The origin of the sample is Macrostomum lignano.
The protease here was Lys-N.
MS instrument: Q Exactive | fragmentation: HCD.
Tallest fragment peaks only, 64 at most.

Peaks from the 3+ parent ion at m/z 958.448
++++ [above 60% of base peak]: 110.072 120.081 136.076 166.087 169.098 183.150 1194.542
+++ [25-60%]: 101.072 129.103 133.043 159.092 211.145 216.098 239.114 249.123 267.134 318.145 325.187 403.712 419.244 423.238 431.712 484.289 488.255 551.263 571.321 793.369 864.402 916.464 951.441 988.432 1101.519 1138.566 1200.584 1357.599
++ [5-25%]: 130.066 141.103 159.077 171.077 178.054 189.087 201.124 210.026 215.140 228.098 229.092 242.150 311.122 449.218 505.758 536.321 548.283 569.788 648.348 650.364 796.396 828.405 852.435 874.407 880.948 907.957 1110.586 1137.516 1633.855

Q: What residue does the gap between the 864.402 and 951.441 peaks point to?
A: Observed 87.039, residue mass 87.032, matched to serine (S).

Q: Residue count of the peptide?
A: The peptide has 24 residues.

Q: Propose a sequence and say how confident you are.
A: RLVDSPC[Carbamidomethyl]C[Carbamidomethyl]IVTSQYGWSANMERIM
Confidence in the match: 0.99
Not ruled out: none close

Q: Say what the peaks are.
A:
101.072  immonium Q
133.043  immonium C(cam)
136.076  immonium Y
159.092  immonium W
419.244  y3
484.289  b4
548.283  y4
551.263  b9++
571.321  b5
650.364  b6-H2O
793.369  y6
828.405  b7
864.402  y7
951.441  y8
988.432  b8
1101.519  b9
1137.516  y9
1194.542  y10
1200.584  b10
1357.599  y11

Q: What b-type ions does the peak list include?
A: b4, b5, b7, b8, b9 and b10.

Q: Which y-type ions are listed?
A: y3, y4, y6, y7, y8, y9, y10 and y11.

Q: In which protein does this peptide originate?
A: HATPase_c domain-containing protein (A0A1I8HGW6), residues 357 to 380 (not unique: other genes encoding it, 4).